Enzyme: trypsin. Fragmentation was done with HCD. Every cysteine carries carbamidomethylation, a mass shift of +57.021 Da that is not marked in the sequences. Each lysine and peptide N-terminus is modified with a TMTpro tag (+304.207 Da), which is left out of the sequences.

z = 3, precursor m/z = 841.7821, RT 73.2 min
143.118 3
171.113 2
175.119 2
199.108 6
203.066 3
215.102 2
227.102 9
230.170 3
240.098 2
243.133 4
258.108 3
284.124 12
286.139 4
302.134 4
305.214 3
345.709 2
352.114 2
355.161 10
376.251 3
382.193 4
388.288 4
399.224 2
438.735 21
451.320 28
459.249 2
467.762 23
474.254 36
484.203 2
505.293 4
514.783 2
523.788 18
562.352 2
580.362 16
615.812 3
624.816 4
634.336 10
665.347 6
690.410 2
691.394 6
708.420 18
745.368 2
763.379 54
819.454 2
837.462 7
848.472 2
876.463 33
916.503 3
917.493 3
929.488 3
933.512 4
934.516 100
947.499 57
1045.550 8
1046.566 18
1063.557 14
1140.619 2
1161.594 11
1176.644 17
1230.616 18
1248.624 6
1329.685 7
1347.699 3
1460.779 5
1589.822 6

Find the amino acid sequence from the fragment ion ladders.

The precursor at m/z 841.7821, charge 3+, has a neutral mass of 2522.324 Da.

Beginning at water plus a proton (19.018), read the y ions from the C-terminus:
y1 451.320: +432.302 = K(+304.21)
y2 580.362: +129.042 = E
y3 708.420: +128.058 = Q
y4 837.462: +129.042 = E
y5 934.516: +97.054 = P
y6 1063.557: +129.041 = E
y7 1176.644: +113.087 = L/I
MH+ exceeds the last y ion by 1346.69, corresponding to unidentified residues

Start at 1.007 (a proton) and follow the b series from the N-terminus:
b1 376.251: +375.244 = A with the terminal +304.21
b2 505.293: +129.042 = E
b3 634.336: +129.043 = E
b4 763.379: +129.043 = E
b5 876.463: +113.084 = L/I
b6 947.499: +71.036 = A
b7 1046.566: +99.067 = V
b8 1161.594: +115.028 = D
b9 1248.624: +87.030 = S
b10 1347.699: +99.075 = V
b11 1460.779: +113.080 = L/I
b12 1589.822: +129.043 = E

The assignment is AEEELAVDSVLEPEQEK, and calculation gives its mass as 2522.325 Da. These steps cannot tell L from I.

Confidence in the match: confident, 99%
Matched peaks: y5 934.516; b6 947.499; b4 763.379; b5 876.463; y1 451.320; y5^2 467.762; y3 708.420; b7 1046.566; b9-H2O 1230.616; y7 1176.644; y2 580.362; y6 1063.557; internal VDS-H2O 284.124; b8 1161.594; internal PEQ 355.161; b3 634.336; internal EP 227.102; y6-H2O 1045.550; y4 837.462; b10-H2O 1329.685; b12 1589.822; internal EP-CO 199.108; y3-NH3 691.394; b9 1248.624; b11 1460.779; internal AVD 286.139; b2 505.293; internal VDS 302.134; internal EL 243.133; y5-H2O 916.503; internal AV-CO 143.118; b6-H2O 929.488; internal DS 203.066; internal EQ 258.108; cleaved tag 305.214; b10 1347.699; y5-NH3 917.493; b1 376.251; internal VD 215.102; y2-H2O 562.352; y3-H2O^2 345.709; y3-H2O 690.410; b4-H2O 745.368; internal AV 171.113; internal EQ-H2O 240.098; a5 848.472; internal LAVD 399.224; y5-NH3^2 459.249; y4-H2O 819.454; internal EPEQ 484.203